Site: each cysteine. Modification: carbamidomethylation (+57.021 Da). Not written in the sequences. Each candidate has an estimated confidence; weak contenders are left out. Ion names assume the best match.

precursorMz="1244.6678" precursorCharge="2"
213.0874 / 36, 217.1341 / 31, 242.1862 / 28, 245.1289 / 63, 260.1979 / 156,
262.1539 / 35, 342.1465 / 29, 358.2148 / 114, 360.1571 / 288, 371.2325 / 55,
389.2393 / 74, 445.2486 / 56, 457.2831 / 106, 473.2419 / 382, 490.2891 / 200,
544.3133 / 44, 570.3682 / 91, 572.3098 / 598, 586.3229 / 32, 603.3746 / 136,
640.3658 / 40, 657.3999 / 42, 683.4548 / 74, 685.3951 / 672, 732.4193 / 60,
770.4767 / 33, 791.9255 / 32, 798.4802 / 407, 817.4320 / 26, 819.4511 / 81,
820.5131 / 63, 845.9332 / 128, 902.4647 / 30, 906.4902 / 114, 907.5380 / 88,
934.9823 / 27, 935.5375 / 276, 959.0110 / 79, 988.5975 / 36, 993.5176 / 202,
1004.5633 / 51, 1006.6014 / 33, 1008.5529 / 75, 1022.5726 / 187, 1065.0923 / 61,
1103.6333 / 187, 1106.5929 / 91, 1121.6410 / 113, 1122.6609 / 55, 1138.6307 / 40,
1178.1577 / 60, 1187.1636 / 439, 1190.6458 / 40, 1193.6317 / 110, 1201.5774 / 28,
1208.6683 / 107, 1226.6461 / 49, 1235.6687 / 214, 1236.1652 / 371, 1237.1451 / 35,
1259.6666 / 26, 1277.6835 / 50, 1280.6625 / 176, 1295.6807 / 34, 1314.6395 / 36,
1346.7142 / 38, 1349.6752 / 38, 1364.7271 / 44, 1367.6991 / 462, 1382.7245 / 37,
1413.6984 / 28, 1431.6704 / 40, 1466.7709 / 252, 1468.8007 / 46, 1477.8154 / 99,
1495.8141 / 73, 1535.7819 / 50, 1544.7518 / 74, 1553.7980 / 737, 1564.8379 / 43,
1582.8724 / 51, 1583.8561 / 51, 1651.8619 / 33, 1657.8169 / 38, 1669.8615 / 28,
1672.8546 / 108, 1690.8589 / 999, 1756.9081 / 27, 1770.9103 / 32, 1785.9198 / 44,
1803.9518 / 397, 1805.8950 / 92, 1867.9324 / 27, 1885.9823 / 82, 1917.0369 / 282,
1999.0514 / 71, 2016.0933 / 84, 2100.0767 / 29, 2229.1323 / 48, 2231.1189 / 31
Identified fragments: 213.0874 is b2; 217.1341 is int. PF-CO; 242.1862 is y2-H2O; 245.1289 is int. PF; 260.1979 is y2; 342.1465 is b3-H2O; 358.2148 is int. PFL; 360.1571 is b3; 371.2325 is y3-H2O; 389.2393 is y3; 445.2486 is a4; 457.2831 is int. PFLV; 473.2419 is b4; 490.2891 is y4; 544.3133 is a5; 570.3682 is int. PFLVL; 572.3098 is b5; 603.3746 is y5; 657.3999 is a6; 683.4548 is int. PFLVLL; 685.3951 is b6; 732.4193 is y6; 791.9255 is b15++; 798.4802 is b7; 819.4511 is y7; 845.9332 is y16++; 902.4647 is y17++; 906.4902 is y8; 907.5380 is a8; 935.5375 is b8; 959.0110 is y18++; 993.5176 is y9; 1004.5633 is b9-H2O; 1008.5529 is y19++; 1022.5726 is b9; 1065.0923 is y20++; 1103.6333 is b10-H2O; 1106.5929 is y10; 1121.6410 is b10; 1138.6307 is y21++; 1178.1577 is y22-H2O++; 1187.1636 is y22++; 1190.6458 is b11-H2O; 1193.6317 is y11; 1208.6683 is b11; 1235.6687 is parent-H2O++; 1236.1652 is parent-NH3++; 1277.6835 is b12-H2O; 1280.6625 is y12; 1349.6752 is y13-H2O; 1364.7271 is b13-H2O; 1367.6991 is y13; 1382.7245 is b13; 1466.7709 is y14; 1477.8154 is b14-H2O; 1495.8141 is b14; 1535.7819 is y15-H2O; 1553.7980 is y15; 1564.8379 is b15-H2O; 1582.8724 is b15; 1651.8619 is b16-H2O; 1669.8615 is b16; 1672.8546 is y16-H2O; 1690.8589 is y16; 1756.9081 is b17; 1785.9198 is y17-H2O; 1803.9518 is y17; 1867.9324 is b18-H2O; 1885.9823 is b18; 1917.0369 is y18; 1999.0514 is b19; 2016.0933 is y19; 2100.0767 is b20; 2229.1323 is b21
Proposed peptides:
1. DPFLVLLHSVSSSLSSSELTELK [near certain, 99%]
Modified residues: none; Monoisotopic mass: 2487.3108 Da; Share of listed intensity explained: 91%; Cleavages seen: 21 of 22; Protein: FAS-associated death domain protein (FADD, Q13158)

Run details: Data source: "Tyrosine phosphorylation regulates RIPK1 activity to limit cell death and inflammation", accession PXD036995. Sample from Homo sapiens. The study asks how tyrosine phosphorylation of RIPK1 regulates TNF-induced cell death and inflammation. For the proteomics part, Flag-tagged human RIPK1 was overexpressed in HEK293T cells and immunoprecipitated to identify associated proteins, including candidate kinases, by LC-MS/MS of excised gel bands. The sample: strain: HEK293T; material: cells; genotype: overexpression of Flag-tagged human RIPK1; treatment: anti-Flag pull-down of Flag-RIPK1; extract: anti-Flag immunoprecipitate, in-gel tryptic digest. Enzyme: trypsin. Which instrument and fragmentation? Orbitrap Fusion and HCD.